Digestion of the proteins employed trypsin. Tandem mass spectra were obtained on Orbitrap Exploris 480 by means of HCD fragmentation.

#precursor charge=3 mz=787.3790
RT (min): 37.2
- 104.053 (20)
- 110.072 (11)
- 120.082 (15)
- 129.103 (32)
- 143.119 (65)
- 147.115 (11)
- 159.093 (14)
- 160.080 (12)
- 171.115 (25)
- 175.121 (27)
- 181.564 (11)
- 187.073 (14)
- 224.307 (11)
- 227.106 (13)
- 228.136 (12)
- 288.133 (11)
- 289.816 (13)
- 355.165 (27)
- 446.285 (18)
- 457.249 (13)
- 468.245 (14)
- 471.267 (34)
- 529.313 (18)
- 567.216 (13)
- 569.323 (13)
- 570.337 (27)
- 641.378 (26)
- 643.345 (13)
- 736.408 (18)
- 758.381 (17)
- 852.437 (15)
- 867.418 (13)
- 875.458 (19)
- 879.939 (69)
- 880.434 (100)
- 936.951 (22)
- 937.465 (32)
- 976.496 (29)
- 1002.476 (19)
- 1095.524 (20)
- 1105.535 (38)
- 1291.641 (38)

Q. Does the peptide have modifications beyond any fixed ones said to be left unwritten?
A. No, nothing to report.

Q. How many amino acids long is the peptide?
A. Length: 20 residues.

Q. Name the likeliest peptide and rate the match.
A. GLGEMNPEQLWETTMNPEKR (very high)

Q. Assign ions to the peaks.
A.
104.053 → immonium M
143.119 → a2
159.093 → immonium W
171.115 → b2
175.121 → y1
228.136 → b3
355.165 → internal-PEQ
529.313 → y4
758.381 → y12-NH3^2+
875.458 → y7
879.939 → y14^2+
880.434 → y14^2+ isotope
936.951 → y15^2+
976.496 → y8
1002.476 → y16^2+
1095.524 → y18^2+
1105.535 → y9

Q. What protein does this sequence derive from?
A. DNA gyrase subunit B (gyrB, A0A4V0YQB4, Solidesulfovibrio carbinolicus), residues 741 to 760.

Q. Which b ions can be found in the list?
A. b2 and b3.

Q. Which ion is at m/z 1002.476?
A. That's y16^2+ at m/z 1002.476, in other words the last 16 residues (MNPEQLWETTMNPEKR), charge 2+.